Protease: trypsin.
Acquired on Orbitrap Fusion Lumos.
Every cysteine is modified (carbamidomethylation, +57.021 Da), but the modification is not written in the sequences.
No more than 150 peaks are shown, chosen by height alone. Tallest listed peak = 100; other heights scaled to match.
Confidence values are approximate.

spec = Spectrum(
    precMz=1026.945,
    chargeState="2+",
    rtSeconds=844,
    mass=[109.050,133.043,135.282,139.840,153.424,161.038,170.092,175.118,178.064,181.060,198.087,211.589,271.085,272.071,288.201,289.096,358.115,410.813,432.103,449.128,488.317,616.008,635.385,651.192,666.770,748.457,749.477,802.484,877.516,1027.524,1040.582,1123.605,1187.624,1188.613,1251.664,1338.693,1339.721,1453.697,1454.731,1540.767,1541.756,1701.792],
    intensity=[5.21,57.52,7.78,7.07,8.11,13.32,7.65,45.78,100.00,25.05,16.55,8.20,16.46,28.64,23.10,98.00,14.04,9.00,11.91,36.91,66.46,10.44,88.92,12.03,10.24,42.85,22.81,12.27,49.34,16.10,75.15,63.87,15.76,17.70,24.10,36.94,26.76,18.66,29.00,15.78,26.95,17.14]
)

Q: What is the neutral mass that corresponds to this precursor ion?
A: Neutral mass = 2 × (m/z − 1.00728) = 2051.875 Da.

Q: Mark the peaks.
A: b2 at 289.096; y5 at 635.385; y8 at 1040.582; y4 at 488.317; a1 at 133.043; y7 at 877.516; y1 at 175.118; y6 at 748.457; b3 at 449.128; b2-NH3 at 272.071; y10-CH4SO at 1251.664; y2 at 288.201; b2-H2O at 271.085; y13-CH4SO at 1540.767; y9 at 1187.624; b5 at 651.192; b3-NH3 at 432.103

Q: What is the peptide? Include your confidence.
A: CQCSDSQM[Oxidation]YEIFSIIR
Match confidence: near certain, 99%